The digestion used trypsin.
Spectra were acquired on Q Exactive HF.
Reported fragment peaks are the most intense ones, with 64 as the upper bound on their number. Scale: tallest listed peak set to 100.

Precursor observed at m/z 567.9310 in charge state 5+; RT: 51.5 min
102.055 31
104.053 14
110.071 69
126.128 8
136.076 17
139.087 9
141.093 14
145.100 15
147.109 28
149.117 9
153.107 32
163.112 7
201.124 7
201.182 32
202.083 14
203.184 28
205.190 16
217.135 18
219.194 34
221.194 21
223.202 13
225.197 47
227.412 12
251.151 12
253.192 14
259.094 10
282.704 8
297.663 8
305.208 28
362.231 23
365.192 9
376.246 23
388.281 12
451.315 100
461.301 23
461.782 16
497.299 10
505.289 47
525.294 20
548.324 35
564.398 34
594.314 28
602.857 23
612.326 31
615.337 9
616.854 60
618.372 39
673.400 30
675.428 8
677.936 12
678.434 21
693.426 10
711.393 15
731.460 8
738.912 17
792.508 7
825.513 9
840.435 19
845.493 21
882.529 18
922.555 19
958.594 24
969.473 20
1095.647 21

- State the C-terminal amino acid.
  It is lysine (K).

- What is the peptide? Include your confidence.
  [iTRAQ8plex]-GYSVEEVSNLVK[iTRAQ8plex]PFGGLK[iTRAQ8plex], probability 0.99

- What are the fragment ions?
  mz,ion
451.315,y(1)
564.398,y(2)
282.704,y(2)++
678.434,y(4)
825.513,y(5)
922.555,y(6)
461.782,y(6)++
677.936,y(7)++
362.231,b(1)
525.294,b(2)
612.326,b(3)
711.393,b(4)
840.435,b(5)
969.473,b(6)
594.314,b(3)-H2O
497.299,a(2)
102.055,E immonium
136.076,Y immonium
305.208,intact tag
Likely also present: [iTRAQ8plex]-AELINIHHLMVELK[iTRAQ8plex] (4+, m/z 567.84): b(2) 505.289, b(3) 618.372, b(4) 731.460, y(4) 792.508, b(5) 845.493